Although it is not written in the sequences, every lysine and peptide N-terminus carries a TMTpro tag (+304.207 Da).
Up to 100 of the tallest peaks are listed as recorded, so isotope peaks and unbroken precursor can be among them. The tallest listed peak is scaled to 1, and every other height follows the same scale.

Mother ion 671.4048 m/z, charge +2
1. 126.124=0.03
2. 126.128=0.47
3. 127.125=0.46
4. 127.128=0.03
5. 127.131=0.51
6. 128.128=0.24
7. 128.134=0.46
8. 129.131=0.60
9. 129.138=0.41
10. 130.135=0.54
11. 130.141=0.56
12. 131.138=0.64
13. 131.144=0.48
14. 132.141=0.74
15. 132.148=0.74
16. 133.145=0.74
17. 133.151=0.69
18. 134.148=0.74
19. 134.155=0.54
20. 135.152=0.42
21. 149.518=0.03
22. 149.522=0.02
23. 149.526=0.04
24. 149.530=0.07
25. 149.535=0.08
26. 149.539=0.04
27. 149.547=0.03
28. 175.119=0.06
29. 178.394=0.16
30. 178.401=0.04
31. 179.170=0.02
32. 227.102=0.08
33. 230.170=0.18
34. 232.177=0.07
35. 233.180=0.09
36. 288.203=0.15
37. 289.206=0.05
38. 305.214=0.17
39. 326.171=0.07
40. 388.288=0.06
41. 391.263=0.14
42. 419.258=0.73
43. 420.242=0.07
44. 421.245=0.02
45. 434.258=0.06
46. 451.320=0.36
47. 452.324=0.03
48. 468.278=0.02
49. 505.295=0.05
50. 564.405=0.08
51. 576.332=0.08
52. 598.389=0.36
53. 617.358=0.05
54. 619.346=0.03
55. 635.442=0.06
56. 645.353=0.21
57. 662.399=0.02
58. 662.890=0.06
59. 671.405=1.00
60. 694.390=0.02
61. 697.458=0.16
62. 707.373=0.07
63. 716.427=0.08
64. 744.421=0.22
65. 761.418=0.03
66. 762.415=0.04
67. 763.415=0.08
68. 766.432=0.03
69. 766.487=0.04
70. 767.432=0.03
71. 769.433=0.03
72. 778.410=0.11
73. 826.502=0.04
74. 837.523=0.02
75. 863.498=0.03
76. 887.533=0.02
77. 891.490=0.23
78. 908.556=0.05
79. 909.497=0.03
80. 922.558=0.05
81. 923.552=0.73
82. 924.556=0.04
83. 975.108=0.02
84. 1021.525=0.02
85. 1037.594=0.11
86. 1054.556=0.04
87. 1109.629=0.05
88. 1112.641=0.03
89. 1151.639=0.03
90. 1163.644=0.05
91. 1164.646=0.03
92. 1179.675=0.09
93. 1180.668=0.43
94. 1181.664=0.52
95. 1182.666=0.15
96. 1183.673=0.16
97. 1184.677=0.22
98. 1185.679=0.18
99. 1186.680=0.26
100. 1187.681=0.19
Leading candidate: EAAMAIK
Probability: 99%
Cleavages seen: 6 of 6 | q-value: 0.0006 | Taxon: Saccharomyces cerevisiae | Neutral mass: 1340.795 Da | Order taken from the database: none
What each peak is: 126.124 reporter ion, 126.128 reporter ion, 127.125 reporter ion, 127.128 reporter ion, 127.131 reporter ion, 128.128 reporter ion, 128.134 reporter ion, 129.131 reporter ion, 129.138 reporter ion, 130.135 reporter ion, 130.141 reporter ion, 131.138 reporter ion, 131.144 reporter ion, 132.141 reporter ion, 132.148 reporter ion, 133.145 reporter ion, 133.151 reporter ion, 134.148 reporter ion, 134.155 reporter ion, 135.152 reporter ion, 305.214 intact tag, 434.258 b1, 451.320 y1, 452.324 y1+i, 505.295 b2, 564.405 y2, 576.332 b3, 635.442 y3, 662.399 precursor-H2O^2, 662.890 precursor-NH3^2, 671.405 precursor^2, 707.373 b4, 766.487 y4, 778.410 b5, 837.523 y5, 863.498 a6, 891.490 b6, 908.556 y6

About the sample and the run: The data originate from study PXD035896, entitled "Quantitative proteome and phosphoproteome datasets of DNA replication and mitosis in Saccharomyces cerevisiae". Sampled organism(s): Saccharomyces cerevisiae. Cells harvested by centrifugation, rinsed with 20% TCA, digested, TMT-labelled and multiplexed; proteome and phosphopeptide-enriched fractions analysed on Orbitrap Fusion Lumos and Orbitrap Eclipse. Conditions of this sample: strain: W303; material: cells; genotype: wild type; medium: YEPD (yeast extract, peptone, glucose); method: TMT isobaric labelling. Proteins were proteolysed with trypsin. Fragmentation mode: HCD.